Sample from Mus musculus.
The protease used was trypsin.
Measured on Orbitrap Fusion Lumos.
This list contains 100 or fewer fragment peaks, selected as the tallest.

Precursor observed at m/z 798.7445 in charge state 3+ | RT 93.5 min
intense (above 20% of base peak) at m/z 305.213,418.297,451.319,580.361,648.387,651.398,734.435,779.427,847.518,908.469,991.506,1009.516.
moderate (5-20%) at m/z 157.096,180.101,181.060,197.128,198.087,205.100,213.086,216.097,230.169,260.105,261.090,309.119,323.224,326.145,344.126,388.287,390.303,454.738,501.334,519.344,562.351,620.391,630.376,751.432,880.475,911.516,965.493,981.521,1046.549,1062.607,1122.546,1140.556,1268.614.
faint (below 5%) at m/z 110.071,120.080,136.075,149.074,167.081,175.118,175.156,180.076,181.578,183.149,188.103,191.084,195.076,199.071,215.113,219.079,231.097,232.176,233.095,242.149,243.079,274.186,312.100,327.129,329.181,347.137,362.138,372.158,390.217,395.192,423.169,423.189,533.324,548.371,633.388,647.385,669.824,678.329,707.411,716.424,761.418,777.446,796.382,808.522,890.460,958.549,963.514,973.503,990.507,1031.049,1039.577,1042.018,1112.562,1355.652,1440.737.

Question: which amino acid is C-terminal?
K, lysine.

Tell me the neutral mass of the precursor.
2393.212 Da, obtained as 3 × (m/z − 1.00728).

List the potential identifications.
* (tmtpro)-LTEMETMQSQLM(ox)AEK(tmtpro) | 99%

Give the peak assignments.
ion	m/z
internal QS-CO	188.103
internal M(ox)A-CO	191.084
internal QS-H2O	198.087
internal TM-CO	205.100
internal TE-H2O	213.086
internal QS	216.097
internal M(ox)A	219.079
internal TE	231.097
internal TM	233.095
internal QL	242.149
internal EM-H2O	243.079
internal MQ	260.105
internal EM	261.090
cleaved tag	305.213
internal SQL	329.181
internal TEM-H2O	344.126
internal MQS	347.137
internal TEM	362.138
a1+	390.303
b1+	418.297
y1+	451.319
b2-H2O+	501.334
b2+	519.344
y2-H2O+	562.351
y2+	580.361
a3+	620.391
b3-H2O+	630.376
y3-H2O+	633.388
b3+	648.387
y3+	651.398
y4-CH4SO+	734.435
a4+	751.432
b4-H2O+	761.418
b4+	779.427
y5-CH4SO+	847.518
a5+	880.475
b5-H2O+	890.460
b5+	908.469
y5+	911.516
a6+	981.521
b6-H2O+	991.506
b6+	1009.516
y6+	1039.577
y7-CH4SO+	1062.607
a7+	1112.562
b7-H2O+	1122.546
b7+	1140.556
b8+	1268.614
b9+	1355.652

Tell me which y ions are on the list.
y1, y2, y3, y5 and y6.